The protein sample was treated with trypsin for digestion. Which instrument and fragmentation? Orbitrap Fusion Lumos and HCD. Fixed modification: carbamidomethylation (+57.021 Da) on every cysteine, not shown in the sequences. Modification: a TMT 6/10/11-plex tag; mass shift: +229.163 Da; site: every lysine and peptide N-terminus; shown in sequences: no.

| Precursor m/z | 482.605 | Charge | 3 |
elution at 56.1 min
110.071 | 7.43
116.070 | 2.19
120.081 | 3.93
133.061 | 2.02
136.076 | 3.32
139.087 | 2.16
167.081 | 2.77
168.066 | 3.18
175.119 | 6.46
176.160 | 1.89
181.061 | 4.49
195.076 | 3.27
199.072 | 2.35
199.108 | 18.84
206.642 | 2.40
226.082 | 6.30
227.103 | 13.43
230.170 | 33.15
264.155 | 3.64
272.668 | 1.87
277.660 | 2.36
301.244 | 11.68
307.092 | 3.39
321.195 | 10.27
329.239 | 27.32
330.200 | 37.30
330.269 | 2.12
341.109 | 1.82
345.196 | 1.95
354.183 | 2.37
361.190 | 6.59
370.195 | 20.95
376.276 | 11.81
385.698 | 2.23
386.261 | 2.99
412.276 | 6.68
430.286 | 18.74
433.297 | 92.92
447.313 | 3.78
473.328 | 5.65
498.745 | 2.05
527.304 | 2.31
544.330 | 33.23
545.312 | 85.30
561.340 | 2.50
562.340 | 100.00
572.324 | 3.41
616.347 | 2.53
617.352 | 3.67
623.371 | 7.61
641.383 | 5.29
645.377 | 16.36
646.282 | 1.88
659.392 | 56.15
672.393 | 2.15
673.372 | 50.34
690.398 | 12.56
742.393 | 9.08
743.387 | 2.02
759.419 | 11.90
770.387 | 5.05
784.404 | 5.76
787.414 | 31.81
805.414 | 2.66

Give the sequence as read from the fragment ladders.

Precursor record: m/z 482.605 | charge 3+ | neutral mass 1444.793 Da.

Take water plus a proton (19.018) as the start and read the y series from the C-terminus:
y1 376.276: +357.258 = K(+229.16)
y2 433.297: +57.021 = G
y3 562.340: +129.043 = E
y4 659.392: +97.052 = P
Final y -> MH+: 786.41 = residues not identified by this step

b series from the N-terminal end, starting value H+ (1.007):
b1 329.239: +328.232 = V with the terminal +229.16
b2 430.286: +101.047 = T
b3 545.312: +115.026 = D
b4 673.372: +128.060 = Q
b5 787.414: +114.042 = N

Assigned peptide VTDQNPEGK, theoretical mass 1444.793 Da.

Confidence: 99%
Assigned peaks:
562.340	y3
433.297	y2
545.312	b3
659.392	y4
673.372	b4
330.200	y4++
544.330	y3-H2O
230.170	whole tag
787.414	b5
329.239	b1
199.108	int PE-CO
430.286	b2
645.377	a4
227.103	int PE
759.419	a5
376.276	y1
301.244	a1
321.195	y4-H2O++
412.276	b2-H2O
641.383	y4-H2O
770.387	b5-NH3
527.304	b3-H2O
272.668	y3-H2O++